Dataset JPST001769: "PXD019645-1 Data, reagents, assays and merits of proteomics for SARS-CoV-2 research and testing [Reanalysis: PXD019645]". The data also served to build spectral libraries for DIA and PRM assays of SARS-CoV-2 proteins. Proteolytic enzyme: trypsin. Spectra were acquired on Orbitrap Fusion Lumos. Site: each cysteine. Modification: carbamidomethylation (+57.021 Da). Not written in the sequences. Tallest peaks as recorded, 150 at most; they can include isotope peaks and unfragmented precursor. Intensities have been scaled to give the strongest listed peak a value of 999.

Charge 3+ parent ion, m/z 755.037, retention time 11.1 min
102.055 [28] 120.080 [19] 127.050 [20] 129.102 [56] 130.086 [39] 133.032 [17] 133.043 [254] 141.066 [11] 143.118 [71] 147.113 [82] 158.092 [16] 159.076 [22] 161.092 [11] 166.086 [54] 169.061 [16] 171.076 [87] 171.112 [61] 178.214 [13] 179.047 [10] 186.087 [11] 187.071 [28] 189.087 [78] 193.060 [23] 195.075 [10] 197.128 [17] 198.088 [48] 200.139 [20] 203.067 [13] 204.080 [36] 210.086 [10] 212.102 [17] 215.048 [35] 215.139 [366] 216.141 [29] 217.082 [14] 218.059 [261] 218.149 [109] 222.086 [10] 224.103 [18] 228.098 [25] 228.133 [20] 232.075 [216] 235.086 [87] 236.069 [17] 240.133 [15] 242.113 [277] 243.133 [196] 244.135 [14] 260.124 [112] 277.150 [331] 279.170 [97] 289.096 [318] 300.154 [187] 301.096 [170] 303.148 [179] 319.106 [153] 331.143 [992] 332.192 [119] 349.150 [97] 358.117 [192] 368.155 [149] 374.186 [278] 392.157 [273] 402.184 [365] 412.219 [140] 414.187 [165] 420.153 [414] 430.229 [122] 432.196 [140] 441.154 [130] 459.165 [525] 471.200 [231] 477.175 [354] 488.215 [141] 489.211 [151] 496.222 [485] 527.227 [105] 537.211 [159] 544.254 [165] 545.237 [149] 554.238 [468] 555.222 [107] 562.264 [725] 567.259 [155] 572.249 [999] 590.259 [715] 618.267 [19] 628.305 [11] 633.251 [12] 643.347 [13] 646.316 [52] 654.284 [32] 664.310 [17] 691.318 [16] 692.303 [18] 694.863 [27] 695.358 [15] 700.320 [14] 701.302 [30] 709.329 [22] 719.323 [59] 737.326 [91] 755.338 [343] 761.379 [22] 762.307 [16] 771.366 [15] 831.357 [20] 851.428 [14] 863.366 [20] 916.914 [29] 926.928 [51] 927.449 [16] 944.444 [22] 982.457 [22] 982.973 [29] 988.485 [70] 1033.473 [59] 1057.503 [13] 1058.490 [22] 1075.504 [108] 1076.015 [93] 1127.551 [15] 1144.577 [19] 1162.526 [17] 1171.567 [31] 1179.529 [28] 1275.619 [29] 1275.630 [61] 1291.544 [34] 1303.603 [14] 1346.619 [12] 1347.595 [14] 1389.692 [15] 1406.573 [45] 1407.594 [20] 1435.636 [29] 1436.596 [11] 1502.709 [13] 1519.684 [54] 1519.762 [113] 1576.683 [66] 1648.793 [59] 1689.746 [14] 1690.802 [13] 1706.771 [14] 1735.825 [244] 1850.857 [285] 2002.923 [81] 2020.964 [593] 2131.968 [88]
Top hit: IEGLDSEMIMRPSETEINAK 99%
PTMs: none | Formula: C94H159N25O35S2 | Calculated mass: 2262.0872 Da | Matched intensity: 17% | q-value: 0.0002 | Neutral mass: 2262.089 Da
Assignments: 102.055 [immonium E]; 129.102 [y1-H2O]; 130.086 [y1-NH3]; 147.113 [y1]; 200.139 [y2-H2O]; 215.139 [a2]; 216.141 [a2 iso1]; 218.149 [y2]; 243.133 [b2]; 244.135 [b2 iso1]; 300.154 [b3]; 332.192 [y3]; 694.863 [y12++]; 695.358 [y12++ iso1]; 988.485 [y9]; 1075.504 [y19++]; 1076.015 [y19++ iso1]; 1275.619 [b11]; 1275.630 [y11]; 1519.762 [y13]; 1648.793 [y14]; 1735.825 [y15]; 1850.857 [y16]; 2020.964 [y18]